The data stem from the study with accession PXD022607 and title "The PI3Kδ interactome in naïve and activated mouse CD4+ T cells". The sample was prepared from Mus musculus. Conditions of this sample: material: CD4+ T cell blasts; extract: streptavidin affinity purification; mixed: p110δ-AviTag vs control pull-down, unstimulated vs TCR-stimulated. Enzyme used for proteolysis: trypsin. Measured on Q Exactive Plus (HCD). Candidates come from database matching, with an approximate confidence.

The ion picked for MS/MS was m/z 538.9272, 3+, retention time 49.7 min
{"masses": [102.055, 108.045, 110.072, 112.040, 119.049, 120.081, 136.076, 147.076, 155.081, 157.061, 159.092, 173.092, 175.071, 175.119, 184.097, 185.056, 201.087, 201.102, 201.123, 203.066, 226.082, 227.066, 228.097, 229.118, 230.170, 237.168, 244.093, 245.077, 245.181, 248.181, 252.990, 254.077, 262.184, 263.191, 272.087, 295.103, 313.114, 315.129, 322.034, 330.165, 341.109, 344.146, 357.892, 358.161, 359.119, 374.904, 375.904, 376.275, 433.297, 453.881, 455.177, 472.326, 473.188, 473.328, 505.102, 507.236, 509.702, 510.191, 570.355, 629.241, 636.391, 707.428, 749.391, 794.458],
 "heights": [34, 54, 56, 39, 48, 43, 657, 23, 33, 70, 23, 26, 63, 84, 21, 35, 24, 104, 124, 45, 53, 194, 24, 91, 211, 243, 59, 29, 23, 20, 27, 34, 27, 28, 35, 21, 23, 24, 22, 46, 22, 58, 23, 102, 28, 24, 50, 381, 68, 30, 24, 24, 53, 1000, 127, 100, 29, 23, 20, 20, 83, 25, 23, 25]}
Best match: [Acetyl]-SDLDSSSSSAYPK[TMT6plex]
How sure: secure, 99%
Calculated mass: 1613.7624 Da
Error: -1.6 ppm
Backbone bonds with an ion: 8 of 12
Source protein: ATP-dependent 6-phosphofructokinase, platelet type (Pfkp, Q9WUA3)
Location: 2-14
Taxon: Mus musculus
Precursor neutral mass: 1613.760 Da
Order not shown by the fragments: S1-D2
Peak labels:
m/z 102.055: a1+
m/z 136.076: imm(Y)
m/z 147.076: int SS-CO
m/z 157.061: int SS-H2O
m/z 175.071: int SS
m/z 185.056: int DS-H2O
m/z 201.123: int DL-CO
m/z 203.066: int DS
m/z 227.066: b2-H2O+
m/z 229.118: int DL
m/z 230.170: whole tag
m/z 237.168: y2++
m/z 245.077: b2+
m/z 330.165: a3+
m/z 344.146: int DLD
m/z 358.161: b3+
m/z 376.275: y1+
m/z 455.177: b4-H2O+
m/z 473.188: b4+
m/z 473.328: y2+
m/z 629.241: b6-H2O+
m/z 636.391: y3+
m/z 707.428: y4+
m/z 794.458: y5+